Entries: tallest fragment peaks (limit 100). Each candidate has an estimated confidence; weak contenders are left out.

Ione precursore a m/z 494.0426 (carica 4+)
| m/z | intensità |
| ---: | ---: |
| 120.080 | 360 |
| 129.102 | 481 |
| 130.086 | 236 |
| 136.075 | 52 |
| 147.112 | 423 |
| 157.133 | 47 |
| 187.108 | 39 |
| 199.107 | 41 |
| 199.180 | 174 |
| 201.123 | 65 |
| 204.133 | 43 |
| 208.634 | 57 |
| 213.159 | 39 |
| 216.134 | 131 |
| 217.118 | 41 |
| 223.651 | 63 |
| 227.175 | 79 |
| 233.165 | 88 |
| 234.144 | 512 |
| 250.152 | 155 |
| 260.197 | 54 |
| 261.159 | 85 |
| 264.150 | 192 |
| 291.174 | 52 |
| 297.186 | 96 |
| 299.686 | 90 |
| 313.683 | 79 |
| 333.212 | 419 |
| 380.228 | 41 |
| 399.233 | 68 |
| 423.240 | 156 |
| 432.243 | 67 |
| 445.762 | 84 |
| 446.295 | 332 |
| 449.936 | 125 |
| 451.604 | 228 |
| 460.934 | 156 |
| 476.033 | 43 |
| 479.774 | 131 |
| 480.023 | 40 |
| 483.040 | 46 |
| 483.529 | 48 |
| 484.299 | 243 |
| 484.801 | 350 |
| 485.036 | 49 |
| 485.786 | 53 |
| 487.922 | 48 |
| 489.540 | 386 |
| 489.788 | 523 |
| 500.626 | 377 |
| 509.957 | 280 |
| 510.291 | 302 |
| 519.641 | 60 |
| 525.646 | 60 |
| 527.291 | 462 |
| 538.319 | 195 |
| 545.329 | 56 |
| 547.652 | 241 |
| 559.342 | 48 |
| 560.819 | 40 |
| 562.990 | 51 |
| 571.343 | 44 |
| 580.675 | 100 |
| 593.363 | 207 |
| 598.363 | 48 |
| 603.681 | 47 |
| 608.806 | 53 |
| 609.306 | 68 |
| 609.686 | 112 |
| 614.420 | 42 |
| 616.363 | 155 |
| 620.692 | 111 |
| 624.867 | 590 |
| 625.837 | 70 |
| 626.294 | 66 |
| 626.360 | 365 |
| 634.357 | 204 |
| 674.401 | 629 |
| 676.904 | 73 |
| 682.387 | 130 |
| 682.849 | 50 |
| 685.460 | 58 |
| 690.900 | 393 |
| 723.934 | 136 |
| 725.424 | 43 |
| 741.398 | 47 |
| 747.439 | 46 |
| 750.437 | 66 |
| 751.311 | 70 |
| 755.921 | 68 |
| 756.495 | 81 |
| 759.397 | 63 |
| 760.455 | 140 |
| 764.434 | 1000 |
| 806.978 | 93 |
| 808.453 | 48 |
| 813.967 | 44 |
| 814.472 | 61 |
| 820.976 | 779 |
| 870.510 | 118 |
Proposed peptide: LREQVVKREELFIVSK
Est. probability: 0.99
Molecular formula: C89H153N25O25
Monoisotopic mass: 1972.1469 Da
Explained intensity: 71%
Cleavages seen: 13 of 15
Protein: Aldo-keto reductase family 1 member B1 (AKR1B1, P15121)
Residues: 63-78
Organism: Homo sapiens
Observed mass: 1972.141 Da
Residues the ladder does not order: R2-E3, R8-E9
Fragment assignments:
120.080: Imm-F
129.102: y1-H2O
130.086: y1-NH3
147.112: y1
187.108: internal-VS
213.159: internal-IV
216.134: y2-H2O
217.118: y2-NH3
223.651: y4++
233.165: internal-LF-CO
234.144: y2
261.159: internal-LF
264.150: b4++
297.186: y5++
313.683: b5++
333.212: y3
380.228: b9+++
399.233: b3
423.240: b10+++
446.295: y4
449.936: y11+++
460.934: b11+++
489.540: prec-H2O++++
489.788: prec-NH3++++
509.957: b12+++
510.291: b12+++ isotope
525.646: y13+++
527.291: b4
547.652: b13+++
560.819: y9++
580.675: b14+++
593.363: y5
598.363: a5
609.686: b15+++
620.692: y15+++
624.867: y10++
626.360: b5
634.357: b10++
674.401: y11++
682.387: b11-NH3++
690.900: b11++
723.934: y12++
725.424: b6
755.921: b12-NH3++
764.434: b12++
820.976: b13++
870.510: b14++

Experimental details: The sample derives from Homo sapiens. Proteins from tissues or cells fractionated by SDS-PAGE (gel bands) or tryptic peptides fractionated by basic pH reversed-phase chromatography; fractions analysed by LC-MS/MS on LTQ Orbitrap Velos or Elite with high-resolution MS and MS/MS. The sample: clinical group: histologically normal; time: fetal; material: placenta; extract: SDS-PAGE gel protein fractionation; method: gel fractionation, LTQ Orbitrap Velos; fraction: 15. Enzyme used for proteolysis: trypsin. The fragments were produced by HCD.